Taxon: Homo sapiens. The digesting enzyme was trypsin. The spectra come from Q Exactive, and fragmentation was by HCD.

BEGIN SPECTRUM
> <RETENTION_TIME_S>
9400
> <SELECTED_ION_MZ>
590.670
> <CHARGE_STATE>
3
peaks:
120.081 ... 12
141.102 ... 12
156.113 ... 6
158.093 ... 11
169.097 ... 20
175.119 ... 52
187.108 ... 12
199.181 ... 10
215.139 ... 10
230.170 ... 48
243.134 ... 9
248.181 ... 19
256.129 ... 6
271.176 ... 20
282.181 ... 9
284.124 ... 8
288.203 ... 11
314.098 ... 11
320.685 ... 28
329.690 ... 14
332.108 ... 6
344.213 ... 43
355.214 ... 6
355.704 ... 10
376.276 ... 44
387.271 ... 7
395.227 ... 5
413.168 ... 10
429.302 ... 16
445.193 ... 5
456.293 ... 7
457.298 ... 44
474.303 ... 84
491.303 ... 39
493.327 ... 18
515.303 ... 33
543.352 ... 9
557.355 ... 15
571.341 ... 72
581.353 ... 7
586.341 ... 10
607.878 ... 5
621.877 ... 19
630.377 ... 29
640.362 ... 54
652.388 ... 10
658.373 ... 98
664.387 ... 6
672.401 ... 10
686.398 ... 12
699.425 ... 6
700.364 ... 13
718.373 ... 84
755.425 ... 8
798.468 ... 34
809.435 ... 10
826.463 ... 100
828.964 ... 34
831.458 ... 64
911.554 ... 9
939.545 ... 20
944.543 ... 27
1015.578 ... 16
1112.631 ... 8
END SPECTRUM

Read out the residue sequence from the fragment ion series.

The precursor sits at m/z 590.670 with charge 3+, so the neutral mass is 1768.988 Da.

Reading the y ions from the C-terminus, with water plus a proton (19.018) as the start:
y1 175.119: +156.101 = R
y2 288.203: +113.084 = L/I
y3 387.271: +99.068 = V
y4 474.303: +87.032 = S
y6 718.373: +244.070 = a mass that would fit D + E, or M(+15.99) + P
y7 831.458: +113.085 = L/I
y8 944.543: +113.085 = L/I
y9 1015.578: +71.035 = A
y10 1112.631: +97.053 = P
MH+ - last y ion: 657.36 = a gap (residues unknown)

Here is the b series, read from the N-terminus and starting from a proton (1.007):
b1 344.213: +343.206 = N with the terminal +229.16
b2 457.298: +113.085 = L/I
b3 571.341: +114.043 = N
b4 658.373: +87.032 = S
b5 755.425: +97.052 = P
b6 826.463: +71.038 = A
b7 939.545: +113.082 = L/I

These singly charged ions give only part of the sequence: [TMT6plex]-NLNSPALL[244.070]SVLR. Read L as L or I.

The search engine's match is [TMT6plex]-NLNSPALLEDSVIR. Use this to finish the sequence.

ED weighs 244.070, for the gap of 244.070.
Whole peptide: calculated 1768.989 Da, measured 1768.988.

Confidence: 99%
Fragment annotation: b6 at 826.463 | b4 at 658.373 | y4 at 474.303 | y6 at 718.373 | b3 at 571.341 | y7 at 831.458 | b4-H2O at 640.362 | y1 at 175.119 | cleaved tag at 230.170 | b2 at 457.298 | b1 at 344.213 | a6 at 798.468 | a4 at 630.377 | y8 at 944.543 | internal PA at 169.097 | b7 at 939.545 | y2-NH3 at 271.176 | a2 at 429.302 | y9 at 1015.578 | y6-H2O at 700.364 | internal SV at 187.108 | internal PA-CO at 141.102 | y2 at 288.203 | y1-NH3 at 158.093 | internal EDS-H2O at 314.098 | internal LE-CO at 215.139 | b6-NH3 at 809.435 | internal LE at 243.134 | a7 at 911.554 | internal PAL at 282.181 | y10 at 1112.631 | b5 at 755.425 | y3 at 387.271 | y4-H2O at 456.293 | internal EDS at 332.108 | internal SPA at 256.129 | internal LEDS at 445.193